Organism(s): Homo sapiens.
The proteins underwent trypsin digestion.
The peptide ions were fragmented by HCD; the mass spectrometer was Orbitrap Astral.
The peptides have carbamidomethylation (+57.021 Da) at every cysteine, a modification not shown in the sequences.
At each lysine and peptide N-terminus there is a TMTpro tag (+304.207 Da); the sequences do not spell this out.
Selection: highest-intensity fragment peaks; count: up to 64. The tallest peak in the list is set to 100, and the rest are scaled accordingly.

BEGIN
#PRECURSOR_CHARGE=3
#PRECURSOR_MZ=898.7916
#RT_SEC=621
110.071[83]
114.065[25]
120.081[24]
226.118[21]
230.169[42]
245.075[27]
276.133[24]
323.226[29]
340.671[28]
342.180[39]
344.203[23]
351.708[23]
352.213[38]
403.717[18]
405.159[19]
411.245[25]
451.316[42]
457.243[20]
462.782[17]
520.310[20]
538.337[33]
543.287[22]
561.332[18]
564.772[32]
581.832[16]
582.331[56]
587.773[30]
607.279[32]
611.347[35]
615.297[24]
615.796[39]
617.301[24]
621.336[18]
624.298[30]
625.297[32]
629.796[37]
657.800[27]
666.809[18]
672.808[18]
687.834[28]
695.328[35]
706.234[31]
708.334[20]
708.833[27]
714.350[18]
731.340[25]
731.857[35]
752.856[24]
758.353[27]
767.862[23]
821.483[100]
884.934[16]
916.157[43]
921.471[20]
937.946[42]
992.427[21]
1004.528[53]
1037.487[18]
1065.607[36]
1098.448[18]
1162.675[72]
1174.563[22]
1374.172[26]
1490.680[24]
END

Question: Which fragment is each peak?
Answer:
y1	451.32
y2	611.35
y4	821.48
y4^2	411.25
y6	1065.61
y7	1162.68
y7^2	581.83
b2	520.31
b6	1037.49
b7	1174.56
b7^2	587.77
b9^2	731.34
b8-NH3^2	629.80
b10-NH3^2	758.35
internal-PPF	342.18
internal-PFPIC	615.30
Imm-H	110.07
Imm-F	120.08

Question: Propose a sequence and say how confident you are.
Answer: SQCLEDHTWAPPFPICK
Probability correct: 99%

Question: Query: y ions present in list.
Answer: y1, y2, y4, y6 and y7.

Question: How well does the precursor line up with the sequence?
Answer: Error -2.3 ppm vs. calculated m/z 898.7936.

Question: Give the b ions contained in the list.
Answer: b2, b6, b7 and b9.